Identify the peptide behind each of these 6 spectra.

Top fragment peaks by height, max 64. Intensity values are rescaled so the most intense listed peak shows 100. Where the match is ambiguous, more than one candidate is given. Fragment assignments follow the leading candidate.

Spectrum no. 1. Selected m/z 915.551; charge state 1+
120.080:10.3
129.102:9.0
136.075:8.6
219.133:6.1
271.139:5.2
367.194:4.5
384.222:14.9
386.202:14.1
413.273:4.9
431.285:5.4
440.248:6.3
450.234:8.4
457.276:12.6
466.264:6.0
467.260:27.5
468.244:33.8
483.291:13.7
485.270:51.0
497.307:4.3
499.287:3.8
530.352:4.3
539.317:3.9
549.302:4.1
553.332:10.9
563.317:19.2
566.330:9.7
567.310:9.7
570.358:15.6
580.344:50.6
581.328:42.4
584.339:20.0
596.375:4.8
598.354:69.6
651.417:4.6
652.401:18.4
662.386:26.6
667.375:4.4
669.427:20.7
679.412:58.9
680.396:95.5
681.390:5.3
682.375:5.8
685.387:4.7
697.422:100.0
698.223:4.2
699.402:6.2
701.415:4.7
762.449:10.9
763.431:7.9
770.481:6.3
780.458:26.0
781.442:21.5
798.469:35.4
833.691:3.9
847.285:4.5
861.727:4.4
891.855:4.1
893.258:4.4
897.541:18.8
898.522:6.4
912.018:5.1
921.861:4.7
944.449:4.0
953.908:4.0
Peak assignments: {"697.422": "b7", "680.396": "b7-NH3", "598.354": "b6", "679.412": "b7-H2O", "485.270": "b5", "580.344": "b6-H2O", "581.328": "b6-NH3", "798.469": "b8", "468.244": "b5-NH3", "467.260": "b5-H2O", "780.458": "b8-H2O", "781.442": "b8-NH3", "669.427": "a7", "897.541": "p-H2O", "570.358": "a6", "384.222": "internal-LGNV", "386.202": "b4", "457.276": "a5", "898.522": "p-NH3", "219.133": "y2", "431.285": "y4", "271.139": "internal-GNV", "413.273": "y4-H2O", "701.415": "y7", "530.352": "y5"}
Rank 1: TLGNVLVTV
Chance of being right: 99%
Chemical formula: C41H74N10O13
Theoretical neutral mass: 914.5437 Da
Stretches of unproven order: T1-L2, G3-N4

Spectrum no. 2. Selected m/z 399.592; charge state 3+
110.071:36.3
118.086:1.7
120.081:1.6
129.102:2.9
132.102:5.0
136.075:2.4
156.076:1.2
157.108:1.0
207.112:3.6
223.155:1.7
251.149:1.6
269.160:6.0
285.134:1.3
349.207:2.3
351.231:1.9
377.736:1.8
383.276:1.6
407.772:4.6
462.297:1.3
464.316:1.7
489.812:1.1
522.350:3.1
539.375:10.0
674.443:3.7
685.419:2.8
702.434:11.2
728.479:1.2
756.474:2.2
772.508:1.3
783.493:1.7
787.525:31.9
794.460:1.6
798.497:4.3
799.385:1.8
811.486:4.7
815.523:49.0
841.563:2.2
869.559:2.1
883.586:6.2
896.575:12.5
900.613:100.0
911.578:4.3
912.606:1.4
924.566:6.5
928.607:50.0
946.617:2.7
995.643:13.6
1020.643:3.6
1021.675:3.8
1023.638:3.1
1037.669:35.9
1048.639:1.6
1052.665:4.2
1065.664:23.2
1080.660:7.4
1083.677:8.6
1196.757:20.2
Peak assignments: {"900.613": "a7", "928.607": "b7", "815.523": "b6", "110.071": "H immonium", "1037.669": "a8", "787.525": "a6", "1065.664": "b8", "1196.757": "p", "702.434": "b5", "539.375": "b4", "269.160": "y2", "132.102": "y1", "798.497": "b6-NH3", "911.578": "b7-NH3", "674.443": "a5", "1023.638": "y8-NH3", "522.350": "b4-NH3", "685.419": "b5-NH3", "136.075": "Y immonium", "251.149": "y2-H2O", "1048.639": "b8-NH3", "383.276": "b3"}
Rank 1: RLLRYLIHL
Chance of being right: 99%
Chemical formula: C57H97N17O11
Theoretical neutral mass: 1195.7553 Da
Stretches of unproven order: R1-L3

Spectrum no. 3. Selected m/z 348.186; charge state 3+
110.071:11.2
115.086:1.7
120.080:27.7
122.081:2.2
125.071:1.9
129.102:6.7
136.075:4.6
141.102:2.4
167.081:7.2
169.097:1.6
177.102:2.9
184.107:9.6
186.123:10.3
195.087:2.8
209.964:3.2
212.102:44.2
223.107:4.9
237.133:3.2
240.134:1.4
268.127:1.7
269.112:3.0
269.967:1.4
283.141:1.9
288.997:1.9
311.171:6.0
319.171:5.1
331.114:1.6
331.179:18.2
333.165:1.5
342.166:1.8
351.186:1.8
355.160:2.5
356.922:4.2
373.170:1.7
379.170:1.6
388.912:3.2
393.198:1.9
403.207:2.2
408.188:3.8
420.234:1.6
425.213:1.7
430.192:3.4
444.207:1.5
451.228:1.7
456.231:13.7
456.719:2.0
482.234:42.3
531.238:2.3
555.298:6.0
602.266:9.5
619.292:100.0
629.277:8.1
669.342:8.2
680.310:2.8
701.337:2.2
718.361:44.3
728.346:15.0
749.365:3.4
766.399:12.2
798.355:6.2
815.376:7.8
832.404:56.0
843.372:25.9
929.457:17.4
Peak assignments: {"619.292": "y5", "832.404": "y7", "718.361": "y6", "212.102": "internal-PN", "482.234": "y4", "929.457": "y8", "456.231": "y8-H2O(2+)", "110.071": "H immonium", "184.107": "internal-PN-CO", "602.266": "y5-NH3", "815.376": "y7-NH3", "311.171": "internal-PNV", "136.075": "Y immonium", "408.188": "y3-NH3", "237.133": "internal-VH", "269.112": "y2", "195.087": "internal-HG", "701.337": "y6-NH3", "456.719": "y8-NH3(2+)", "351.186": "internal-HGR", "425.213": "y3"}
Rank 1: LPNVHGRSY
Chance of being right: 99%
Chemical formula: C46H71N15O13
Theoretical neutral mass: 1041.5356 Da
Stretches of unproven order: S8-Y9

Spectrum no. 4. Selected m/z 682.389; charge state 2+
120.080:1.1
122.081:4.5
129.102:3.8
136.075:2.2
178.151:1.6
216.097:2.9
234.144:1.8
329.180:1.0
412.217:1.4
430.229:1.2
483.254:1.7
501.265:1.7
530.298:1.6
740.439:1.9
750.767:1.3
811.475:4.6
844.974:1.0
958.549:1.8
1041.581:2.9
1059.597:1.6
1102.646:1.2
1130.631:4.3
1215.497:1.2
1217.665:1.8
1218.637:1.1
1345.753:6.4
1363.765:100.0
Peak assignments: {"1363.765": "p", "811.475": "b8", "1130.631": "b11", "129.102": "y1-H2O", "1041.581": "b10-H2O", "740.439": "b7", "234.144": "y2", "1217.665": "b12", "958.549": "b9", "530.298": "b10(2+)", "1059.597": "b10", "120.080": "F immonium"}
Rank 1: RAITGIQAFTASK
Chance of being right: 90%
Chemical formula: C60H102N18O18
Theoretical neutral mass: 1362.7619 Da
Stretches of unproven order: R1-Q7

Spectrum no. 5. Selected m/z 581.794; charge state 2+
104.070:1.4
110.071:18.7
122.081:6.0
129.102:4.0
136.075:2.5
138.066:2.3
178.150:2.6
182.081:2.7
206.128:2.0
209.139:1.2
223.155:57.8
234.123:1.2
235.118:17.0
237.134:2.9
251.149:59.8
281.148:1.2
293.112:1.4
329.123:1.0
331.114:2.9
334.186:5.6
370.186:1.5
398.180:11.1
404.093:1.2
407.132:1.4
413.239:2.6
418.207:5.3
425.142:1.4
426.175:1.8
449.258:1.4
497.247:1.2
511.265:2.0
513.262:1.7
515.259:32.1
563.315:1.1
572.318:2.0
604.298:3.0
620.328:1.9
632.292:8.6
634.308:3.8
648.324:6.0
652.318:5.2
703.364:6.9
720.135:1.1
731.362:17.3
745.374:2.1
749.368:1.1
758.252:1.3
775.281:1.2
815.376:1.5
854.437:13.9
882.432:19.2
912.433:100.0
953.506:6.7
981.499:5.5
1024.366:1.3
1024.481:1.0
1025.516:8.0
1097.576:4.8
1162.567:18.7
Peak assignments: {"912.433": "y7", "251.149": "b2", "223.155": "a2", "515.259": "y4", "882.432": "b7", "1162.567": "p", "110.071": "H immonium", "731.362": "internal-PYHPHV", "235.118": "internal-HP", "854.437": "a7", "398.180": "internal-PYH", "632.292": "internal-PYHPH", "1025.516": "y8", "953.506": "a8", "648.324": "b5", "334.186": "internal-PHV", "981.499": "b8", "418.207": "y3", "652.318": "y5", "237.134": "internal-HV", "182.081": "y1", "136.075": "Y immonium", "745.374": "b6", "511.265": "b4", "620.328": "a5", "513.262": "y8(2+)", "815.376": "y6", "497.247": "y4-H2O", "209.139": "internal-HV-CO", "281.148": "y2"}
Rank 1: HLPYHPHVY
Chance of being right: 99%
Chemical formula: C57H75N15O12
Theoretical neutral mass: 1161.5720 Da
Stretches of unproven order: none

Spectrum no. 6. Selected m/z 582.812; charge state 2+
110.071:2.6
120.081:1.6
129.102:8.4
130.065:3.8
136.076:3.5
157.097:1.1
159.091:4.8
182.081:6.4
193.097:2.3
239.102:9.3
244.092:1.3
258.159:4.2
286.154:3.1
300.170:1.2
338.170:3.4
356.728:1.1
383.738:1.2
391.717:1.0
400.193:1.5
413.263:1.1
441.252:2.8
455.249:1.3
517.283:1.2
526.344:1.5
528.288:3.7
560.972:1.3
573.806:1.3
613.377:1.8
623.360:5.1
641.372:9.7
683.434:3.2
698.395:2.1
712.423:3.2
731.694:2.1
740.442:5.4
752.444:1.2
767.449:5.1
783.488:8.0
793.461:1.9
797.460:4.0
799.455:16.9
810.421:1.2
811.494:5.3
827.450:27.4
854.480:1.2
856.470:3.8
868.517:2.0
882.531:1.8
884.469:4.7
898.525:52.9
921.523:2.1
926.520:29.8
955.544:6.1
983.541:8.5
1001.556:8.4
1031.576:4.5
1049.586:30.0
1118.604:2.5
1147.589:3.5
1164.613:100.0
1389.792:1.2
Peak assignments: {"1164.613": "p", "898.525": "a7", "1049.586": "y8", "926.520": "b7", "827.450": "b6", "799.455": "a6", "641.372": "b5", "239.102": "y2", "983.541": "b8", "182.081": "y1", "955.544": "a8", "623.360": "b5-H2O", "159.091": "W immonium", "528.288": "b4", "136.076": "Y immonium", "338.170": "y3", "921.523": "y7", "613.377": "a5", "526.344": "internal-QRKL", "400.193": "b3", "455.249": "b7-NH3(2+)", "244.092": "b2", "573.806": "p-H2O(2+)", "810.421": "b6-NH3", "413.263": "internal-QRK"}
Rank 1: DQRKLWVGY
Chance of being right: 99%
Chemical formula: C54H81N15O14
Theoretical neutral mass: 1163.6087 Da
Stretches of unproven order: none

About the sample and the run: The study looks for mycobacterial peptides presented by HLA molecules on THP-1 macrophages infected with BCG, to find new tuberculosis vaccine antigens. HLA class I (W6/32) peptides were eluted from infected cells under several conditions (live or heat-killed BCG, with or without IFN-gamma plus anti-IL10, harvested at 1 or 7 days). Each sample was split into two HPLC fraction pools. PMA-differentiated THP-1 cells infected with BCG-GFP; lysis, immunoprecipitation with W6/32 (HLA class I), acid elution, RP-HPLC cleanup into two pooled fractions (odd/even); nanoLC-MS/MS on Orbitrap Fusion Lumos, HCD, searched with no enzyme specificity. No digest: the peptides were measured without adding a protease. Mass spectrometer: Orbitrap Fusion Lumos.